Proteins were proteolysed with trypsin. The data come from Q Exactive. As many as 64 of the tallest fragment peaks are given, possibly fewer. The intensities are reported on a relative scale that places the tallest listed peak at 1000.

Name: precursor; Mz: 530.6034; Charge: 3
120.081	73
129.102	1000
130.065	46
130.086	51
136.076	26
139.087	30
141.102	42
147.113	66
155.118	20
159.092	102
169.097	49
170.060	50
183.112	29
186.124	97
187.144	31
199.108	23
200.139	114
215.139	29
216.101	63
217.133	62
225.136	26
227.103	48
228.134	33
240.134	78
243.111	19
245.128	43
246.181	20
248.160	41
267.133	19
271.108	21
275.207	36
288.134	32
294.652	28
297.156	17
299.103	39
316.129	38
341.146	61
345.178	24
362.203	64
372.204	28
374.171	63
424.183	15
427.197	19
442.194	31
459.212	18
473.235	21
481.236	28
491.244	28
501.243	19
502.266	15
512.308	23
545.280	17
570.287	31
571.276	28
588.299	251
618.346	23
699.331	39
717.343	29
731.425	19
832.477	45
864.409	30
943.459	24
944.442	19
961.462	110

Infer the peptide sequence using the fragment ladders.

At charge 3+, a precursor m/z of 530.6034 gives a neutral mass of 1588.788 Da.

y ladder from the C-terminus, baseline water + proton = 19.018:
y1 147.113: +128.095 = K
y2 248.160: +101.047 = T
y3 362.203: +114.043 = N
y4 491.244: +129.041 = E
y5 588.299: +97.055 = P
y6 717.343: +129.044 = E
y7 864.409: +147.066 = F
y8 961.462: +97.053 = P
End of the y ladder to MH+: 628.33 = unidentified residues

b ions: N-terminus first, starting mass one proton (1.007):
b2 186.124: +185.117 = possibly G + K (order not shown)
b3 372.204: +186.080 = W
b4 501.243: +129.039 = E

Between the cleavages of b 501.243 and y 961.462, by the precursor mass: 128.10 = K

From these steps alone: <185.117>WEKPFEPENTK.

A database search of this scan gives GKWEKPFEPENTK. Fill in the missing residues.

185.117 Da is GK, whose residues add up to 185.116.
Its calculated mass is 1588.789 Da, and the precursor gives 1588.788.

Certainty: 99%
Marked peaks:
imm(F): 120.081
y1-H2O: 129.102
y1-NH3: 130.086
y1: 147.113
imm(W): 159.092
b2-NH3: 169.097
b2: 186.124
y2: 248.160
y5^2: 294.652
int PEN: 341.146
y3-NH3: 345.178
y3: 362.203
b3: 372.204
int PFE: 374.171
int PENT: 442.194
y4-H2O: 473.235
y8^2: 481.236
y4: 491.244
b4: 501.243
int EKPF: 502.266
y9^2: 545.280
y5-H2O: 570.287
y5-NH3: 571.276
y5: 588.299
y6-H2O: 699.331
y6: 717.343
y7: 864.409
y8-H2O: 943.459
y8-NH3: 944.442
y8: 961.462